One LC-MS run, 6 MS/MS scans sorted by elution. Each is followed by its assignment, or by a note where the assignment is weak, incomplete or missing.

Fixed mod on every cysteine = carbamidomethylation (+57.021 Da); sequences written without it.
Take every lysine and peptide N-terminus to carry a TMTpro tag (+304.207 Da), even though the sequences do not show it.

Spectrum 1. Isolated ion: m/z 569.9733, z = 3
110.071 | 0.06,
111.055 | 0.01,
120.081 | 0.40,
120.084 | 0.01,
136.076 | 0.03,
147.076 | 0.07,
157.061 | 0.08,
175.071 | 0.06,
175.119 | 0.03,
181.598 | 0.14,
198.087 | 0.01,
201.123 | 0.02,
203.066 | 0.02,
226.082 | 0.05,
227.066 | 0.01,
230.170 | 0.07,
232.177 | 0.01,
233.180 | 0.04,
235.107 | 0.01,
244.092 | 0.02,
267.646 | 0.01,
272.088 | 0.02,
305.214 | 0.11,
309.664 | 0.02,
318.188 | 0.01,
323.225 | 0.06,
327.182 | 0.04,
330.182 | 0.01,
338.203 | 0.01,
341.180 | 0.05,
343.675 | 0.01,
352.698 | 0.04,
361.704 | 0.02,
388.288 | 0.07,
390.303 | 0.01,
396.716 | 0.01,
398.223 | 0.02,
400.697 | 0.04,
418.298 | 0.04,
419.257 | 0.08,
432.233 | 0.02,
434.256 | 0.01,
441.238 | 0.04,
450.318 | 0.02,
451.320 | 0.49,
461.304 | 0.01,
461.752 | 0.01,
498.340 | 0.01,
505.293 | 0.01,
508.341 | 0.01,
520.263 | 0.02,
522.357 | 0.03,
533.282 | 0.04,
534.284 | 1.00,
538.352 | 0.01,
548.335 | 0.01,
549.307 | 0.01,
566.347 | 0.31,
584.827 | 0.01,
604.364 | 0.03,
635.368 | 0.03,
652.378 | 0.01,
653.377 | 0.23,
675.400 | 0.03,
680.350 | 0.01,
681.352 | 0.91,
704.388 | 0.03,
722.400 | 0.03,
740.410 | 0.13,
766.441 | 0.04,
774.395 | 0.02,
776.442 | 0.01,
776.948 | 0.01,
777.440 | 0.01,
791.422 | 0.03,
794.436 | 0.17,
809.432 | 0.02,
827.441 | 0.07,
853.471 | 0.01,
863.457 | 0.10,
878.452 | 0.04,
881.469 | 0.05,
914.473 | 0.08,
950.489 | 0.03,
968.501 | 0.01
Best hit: NDFLSSSSDK
Match confidence: very strong
Monoisotopic mass: 1706.8972 Da; Precursor error: +0.5 ppm
Fragment annotation: immonium F (120.081), internal-SS-CO (147.076), internal-SS-H2O (157.061), internal-SS (175.071), internal-LS (201.123), internal-SD (203.066), cleaved tag (305.214), y3-H2O^2 (318.188), y4-H2O^2 (361.704), b1 (419.257), y1 (451.320), b2 (534.284), y2-H2O (548.335), y2 (566.347), y3-H2O (635.368), y3 (653.377), b3 (681.352), y4-H2O (722.400), y4 (740.410), a4 (766.441), b4 (794.436), y5-H2O (809.432), y5 (827.441), a5 (853.471), b5-H2O (863.457), b5 (881.469), y6 (914.473), b6-H2O (950.489), b6 (968.501)

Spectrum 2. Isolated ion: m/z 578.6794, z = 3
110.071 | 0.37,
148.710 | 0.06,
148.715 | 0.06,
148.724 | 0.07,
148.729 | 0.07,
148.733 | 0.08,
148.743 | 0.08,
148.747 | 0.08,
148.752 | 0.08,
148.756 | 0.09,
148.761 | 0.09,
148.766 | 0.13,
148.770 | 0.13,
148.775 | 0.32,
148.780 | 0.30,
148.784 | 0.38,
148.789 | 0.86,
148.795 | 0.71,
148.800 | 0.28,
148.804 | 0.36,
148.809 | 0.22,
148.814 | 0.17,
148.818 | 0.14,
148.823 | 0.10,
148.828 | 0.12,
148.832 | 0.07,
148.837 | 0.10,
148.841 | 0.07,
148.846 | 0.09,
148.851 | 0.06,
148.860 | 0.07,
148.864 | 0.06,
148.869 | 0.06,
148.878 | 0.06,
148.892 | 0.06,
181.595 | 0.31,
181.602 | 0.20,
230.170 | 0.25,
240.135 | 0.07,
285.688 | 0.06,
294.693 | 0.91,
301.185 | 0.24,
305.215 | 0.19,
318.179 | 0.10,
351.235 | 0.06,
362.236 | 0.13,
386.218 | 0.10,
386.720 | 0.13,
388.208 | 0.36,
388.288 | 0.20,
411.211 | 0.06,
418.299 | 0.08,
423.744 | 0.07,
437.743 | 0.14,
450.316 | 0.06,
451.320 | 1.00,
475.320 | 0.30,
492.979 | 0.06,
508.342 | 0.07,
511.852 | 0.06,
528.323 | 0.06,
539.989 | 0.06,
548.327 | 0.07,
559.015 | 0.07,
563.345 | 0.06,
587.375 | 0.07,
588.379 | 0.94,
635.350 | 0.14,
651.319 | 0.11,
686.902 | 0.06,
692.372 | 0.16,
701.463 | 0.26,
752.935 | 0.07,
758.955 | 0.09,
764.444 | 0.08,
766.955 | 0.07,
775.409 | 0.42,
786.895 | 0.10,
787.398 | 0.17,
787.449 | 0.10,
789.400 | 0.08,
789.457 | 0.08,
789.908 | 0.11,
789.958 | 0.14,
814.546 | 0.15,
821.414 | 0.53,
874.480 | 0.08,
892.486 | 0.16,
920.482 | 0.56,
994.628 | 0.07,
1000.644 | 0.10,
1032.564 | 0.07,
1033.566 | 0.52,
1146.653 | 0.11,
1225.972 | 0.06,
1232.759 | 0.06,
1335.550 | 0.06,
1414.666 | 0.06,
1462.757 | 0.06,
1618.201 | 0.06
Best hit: GLCGT[+27.9949]VLIHK
Match confidence: strong
Monoisotopic mass: 1733.0155 Da; Precursor error: +0.5 ppm
Fragment annotation: immonium H (110.071), y2^2 (294.693), cleaved tag (305.215), y3^2 (351.235), b1 (362.236), y1 (451.320), b2 (475.320), y2 (588.379), b3 (635.350), y9^2 (686.902), b4 (692.372), y3 (701.463), y4 (814.546), b5 (821.414), a6 (892.486), b6 (920.482), b7 (1033.566), b8 (1146.653)

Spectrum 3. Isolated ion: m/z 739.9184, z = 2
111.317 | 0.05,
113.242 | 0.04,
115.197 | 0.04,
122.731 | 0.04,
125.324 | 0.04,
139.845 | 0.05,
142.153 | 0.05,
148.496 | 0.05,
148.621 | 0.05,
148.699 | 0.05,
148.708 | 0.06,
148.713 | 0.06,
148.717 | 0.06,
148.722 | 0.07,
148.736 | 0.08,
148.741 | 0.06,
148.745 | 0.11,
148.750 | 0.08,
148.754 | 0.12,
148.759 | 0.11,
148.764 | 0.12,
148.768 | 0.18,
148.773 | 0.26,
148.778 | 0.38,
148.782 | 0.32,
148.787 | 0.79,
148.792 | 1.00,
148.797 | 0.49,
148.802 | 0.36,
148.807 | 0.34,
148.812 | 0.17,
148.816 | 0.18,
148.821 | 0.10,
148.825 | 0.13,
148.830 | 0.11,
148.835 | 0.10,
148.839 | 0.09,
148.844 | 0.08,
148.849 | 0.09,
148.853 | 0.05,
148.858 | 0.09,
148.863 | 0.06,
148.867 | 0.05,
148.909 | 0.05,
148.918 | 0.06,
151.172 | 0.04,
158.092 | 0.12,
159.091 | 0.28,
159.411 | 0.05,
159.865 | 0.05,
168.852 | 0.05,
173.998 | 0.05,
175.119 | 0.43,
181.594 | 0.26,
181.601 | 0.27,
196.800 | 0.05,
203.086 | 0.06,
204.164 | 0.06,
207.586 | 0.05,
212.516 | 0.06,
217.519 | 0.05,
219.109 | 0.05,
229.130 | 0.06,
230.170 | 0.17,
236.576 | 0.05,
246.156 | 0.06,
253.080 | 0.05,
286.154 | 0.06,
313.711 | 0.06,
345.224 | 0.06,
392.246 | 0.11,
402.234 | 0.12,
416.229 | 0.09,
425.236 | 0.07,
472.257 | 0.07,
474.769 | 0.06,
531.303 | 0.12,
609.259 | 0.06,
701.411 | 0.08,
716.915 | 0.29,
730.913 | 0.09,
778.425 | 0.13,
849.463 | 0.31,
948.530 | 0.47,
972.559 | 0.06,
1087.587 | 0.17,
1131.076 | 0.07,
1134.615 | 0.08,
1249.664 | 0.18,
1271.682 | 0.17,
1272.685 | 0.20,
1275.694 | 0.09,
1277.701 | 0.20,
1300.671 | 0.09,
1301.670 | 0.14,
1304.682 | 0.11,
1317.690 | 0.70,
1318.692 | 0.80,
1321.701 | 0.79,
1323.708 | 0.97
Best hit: SS[+27.9949]GLTAVWVAR
Match confidence: moderate
Runners-up: SSGLT[+27.9949]AVWVAR, very weak
These differ only in where the modification sits.
Fragment annotation, assuming the first: y1-NH3 (158.092), immonium W (159.091), y1 (175.119), y2-NH3 (229.130), y2 (246.156), y3 (345.224), b1 (392.246), y4 (531.303), y6 (701.411), prec-H2O^2 (730.913), b5 (778.425), b6 (849.463), b7 (948.530), y9 (972.559), y10 (1087.587), b8 (1134.615)

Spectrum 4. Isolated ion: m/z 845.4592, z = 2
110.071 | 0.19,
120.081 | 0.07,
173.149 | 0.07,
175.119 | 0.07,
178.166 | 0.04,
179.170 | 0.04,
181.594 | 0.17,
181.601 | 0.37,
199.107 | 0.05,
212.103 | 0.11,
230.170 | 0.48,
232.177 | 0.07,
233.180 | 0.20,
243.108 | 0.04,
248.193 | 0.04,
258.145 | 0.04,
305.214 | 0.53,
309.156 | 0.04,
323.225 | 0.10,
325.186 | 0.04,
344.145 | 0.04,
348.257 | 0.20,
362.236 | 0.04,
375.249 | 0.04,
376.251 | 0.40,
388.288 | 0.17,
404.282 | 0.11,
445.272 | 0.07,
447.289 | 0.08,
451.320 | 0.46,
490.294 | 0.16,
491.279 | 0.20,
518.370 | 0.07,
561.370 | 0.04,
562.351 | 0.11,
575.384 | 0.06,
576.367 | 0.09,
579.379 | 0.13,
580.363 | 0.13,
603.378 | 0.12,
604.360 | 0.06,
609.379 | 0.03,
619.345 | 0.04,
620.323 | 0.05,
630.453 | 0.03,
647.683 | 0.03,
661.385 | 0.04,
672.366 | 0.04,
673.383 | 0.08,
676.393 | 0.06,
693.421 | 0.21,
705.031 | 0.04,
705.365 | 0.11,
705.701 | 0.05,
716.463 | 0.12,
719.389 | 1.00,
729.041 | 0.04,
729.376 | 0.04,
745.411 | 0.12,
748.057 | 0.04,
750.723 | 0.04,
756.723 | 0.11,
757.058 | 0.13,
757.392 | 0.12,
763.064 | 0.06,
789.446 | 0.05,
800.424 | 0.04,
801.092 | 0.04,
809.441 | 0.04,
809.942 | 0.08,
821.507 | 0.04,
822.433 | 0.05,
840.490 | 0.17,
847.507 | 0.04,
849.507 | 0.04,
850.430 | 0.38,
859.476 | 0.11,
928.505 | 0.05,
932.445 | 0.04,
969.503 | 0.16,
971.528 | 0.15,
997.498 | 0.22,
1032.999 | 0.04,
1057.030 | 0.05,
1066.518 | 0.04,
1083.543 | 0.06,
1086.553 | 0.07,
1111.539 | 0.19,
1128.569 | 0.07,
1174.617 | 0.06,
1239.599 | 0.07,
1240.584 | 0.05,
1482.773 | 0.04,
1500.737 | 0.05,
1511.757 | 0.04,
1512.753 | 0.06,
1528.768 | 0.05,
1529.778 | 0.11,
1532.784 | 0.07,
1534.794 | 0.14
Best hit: AS[+27.9949]LDMFNQK
Match confidence: strong
Monoisotopic mass: 1688.9053 Da; Precursor error: -0.9 ppm
Fragment annotation: immonium F (120.081), cleaved tag (305.214), internal-S[+27.9949]LD (344.145), a1 (348.257), b1 (376.251), y1 (451.320), b2 (491.279), y2-H2O (561.370), y2-NH3 (562.351), a3 (576.367), y2 (579.379), b3 (604.360), y3-NH3 (676.393), y3 (693.421), b4 (719.389), a5 (822.433), y4 (840.490), b5 (850.430), a6 (969.503), y5 (971.528), b6 (997.498), a7 (1083.543), y6 (1086.553), b7 (1111.539), b8 (1239.599), b8 13C (1240.584)

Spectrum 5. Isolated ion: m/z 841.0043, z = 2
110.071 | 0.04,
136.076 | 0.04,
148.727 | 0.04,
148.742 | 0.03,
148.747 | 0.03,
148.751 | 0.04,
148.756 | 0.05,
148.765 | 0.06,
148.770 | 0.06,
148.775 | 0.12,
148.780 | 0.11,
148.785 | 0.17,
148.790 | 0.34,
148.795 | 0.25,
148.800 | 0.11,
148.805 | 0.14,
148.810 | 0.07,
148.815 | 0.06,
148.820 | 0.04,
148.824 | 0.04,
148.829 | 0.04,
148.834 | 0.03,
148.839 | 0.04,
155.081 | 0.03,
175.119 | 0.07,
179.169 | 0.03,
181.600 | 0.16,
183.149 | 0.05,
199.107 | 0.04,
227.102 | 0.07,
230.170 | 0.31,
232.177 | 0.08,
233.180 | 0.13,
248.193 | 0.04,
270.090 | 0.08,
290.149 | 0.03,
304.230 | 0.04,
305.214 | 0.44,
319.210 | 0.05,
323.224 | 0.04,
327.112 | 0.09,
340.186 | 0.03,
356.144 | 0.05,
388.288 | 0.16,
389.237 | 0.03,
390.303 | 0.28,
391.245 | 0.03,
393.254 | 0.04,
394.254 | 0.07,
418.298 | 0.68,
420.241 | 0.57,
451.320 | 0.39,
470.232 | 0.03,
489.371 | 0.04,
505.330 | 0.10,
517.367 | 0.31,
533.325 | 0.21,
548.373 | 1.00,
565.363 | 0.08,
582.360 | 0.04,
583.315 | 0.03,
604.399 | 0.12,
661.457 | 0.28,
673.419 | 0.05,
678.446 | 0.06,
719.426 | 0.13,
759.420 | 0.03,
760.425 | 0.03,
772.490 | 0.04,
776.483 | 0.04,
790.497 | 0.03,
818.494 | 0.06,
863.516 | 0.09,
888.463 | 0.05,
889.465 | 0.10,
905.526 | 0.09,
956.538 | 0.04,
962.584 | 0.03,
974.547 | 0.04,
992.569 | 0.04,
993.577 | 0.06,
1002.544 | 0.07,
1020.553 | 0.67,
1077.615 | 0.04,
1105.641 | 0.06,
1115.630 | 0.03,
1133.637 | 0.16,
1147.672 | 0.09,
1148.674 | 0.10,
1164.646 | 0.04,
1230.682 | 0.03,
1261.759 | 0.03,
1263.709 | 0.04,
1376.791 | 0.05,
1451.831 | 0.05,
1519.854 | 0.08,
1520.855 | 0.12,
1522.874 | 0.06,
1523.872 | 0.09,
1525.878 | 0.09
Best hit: LVSS[+27.9949]VSDLPK
Match confidence: strong
Monoisotopic mass: 1679.9955 Da; Precursor error: -0.9 ppm
Fragment annotation: cleaved tag (305.214), a1 (390.303), b1 (418.298), y1 (451.320), a2 (489.371), b2 (517.367), y2 (548.373), b3 (604.399), y3 (661.457), b4 (719.426), y4 (776.483), a5 (790.497), b5 (818.494), y5 (863.516), b6 (905.526), y6 (962.584), a7 (992.569), b7-H2O (1002.544), b7 (1020.553), y7 (1077.615), a8 (1105.641), b8-H2O (1115.630), b8 (1133.637), y8 (1164.646), b9 (1230.682), y9 (1263.709)

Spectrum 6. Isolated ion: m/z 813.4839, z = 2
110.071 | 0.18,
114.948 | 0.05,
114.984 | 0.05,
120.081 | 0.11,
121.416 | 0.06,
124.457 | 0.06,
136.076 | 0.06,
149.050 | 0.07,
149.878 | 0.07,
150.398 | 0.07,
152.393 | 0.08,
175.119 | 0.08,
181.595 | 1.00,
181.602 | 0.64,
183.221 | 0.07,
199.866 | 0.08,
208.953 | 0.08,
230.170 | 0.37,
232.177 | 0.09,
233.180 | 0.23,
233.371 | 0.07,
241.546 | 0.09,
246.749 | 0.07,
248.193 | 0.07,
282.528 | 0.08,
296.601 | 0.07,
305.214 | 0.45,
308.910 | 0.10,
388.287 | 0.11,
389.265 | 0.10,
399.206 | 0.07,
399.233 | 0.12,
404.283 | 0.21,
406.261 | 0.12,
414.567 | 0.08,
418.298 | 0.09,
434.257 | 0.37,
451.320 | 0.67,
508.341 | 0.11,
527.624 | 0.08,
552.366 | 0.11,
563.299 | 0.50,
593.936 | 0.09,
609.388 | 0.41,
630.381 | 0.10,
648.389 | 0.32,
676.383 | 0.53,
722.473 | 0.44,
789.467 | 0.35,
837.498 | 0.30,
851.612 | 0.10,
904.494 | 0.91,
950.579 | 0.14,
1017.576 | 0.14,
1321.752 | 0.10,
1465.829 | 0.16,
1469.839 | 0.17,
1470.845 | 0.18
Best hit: ET[+27.9949]LIDLGTK
Match confidence: strong
Monoisotopic mass: 1624.9533 Da; Precursor error: -0.0 ppm
Fragment annotation: cleaved tag (305.214), a1 (406.261), b1 (434.257), y1 (451.320), y2 (552.366), b2 (563.299), y3 (609.388), a3 (648.389), b3 (676.383), y4 (722.473), b4 (789.467), y5 (837.498), b5 (904.494), y6 (950.579), b6 (1017.576)

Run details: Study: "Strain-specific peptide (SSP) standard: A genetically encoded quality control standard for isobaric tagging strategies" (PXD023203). Organism(s): Mus musculus. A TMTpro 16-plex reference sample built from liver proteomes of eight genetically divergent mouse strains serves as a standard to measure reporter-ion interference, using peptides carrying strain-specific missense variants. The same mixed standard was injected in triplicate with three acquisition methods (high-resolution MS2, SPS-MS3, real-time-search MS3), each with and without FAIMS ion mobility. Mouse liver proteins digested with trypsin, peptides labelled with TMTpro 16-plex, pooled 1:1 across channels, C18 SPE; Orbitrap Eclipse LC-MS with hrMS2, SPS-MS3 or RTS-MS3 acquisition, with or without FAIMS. Experimental condition: material: liver; mixed channels: liver from 8 mouse strains (129S1/SvImJ, A/J, C57BL/6J, CAST/EiJ, NOD/ShiLtJ, NZO/HlLtJ, PWK/PhJ, WSB/EiJ). Proteins were cut into peptides with trypsin. Data were collected with HCD fragmentation on Orbitrap Eclipse.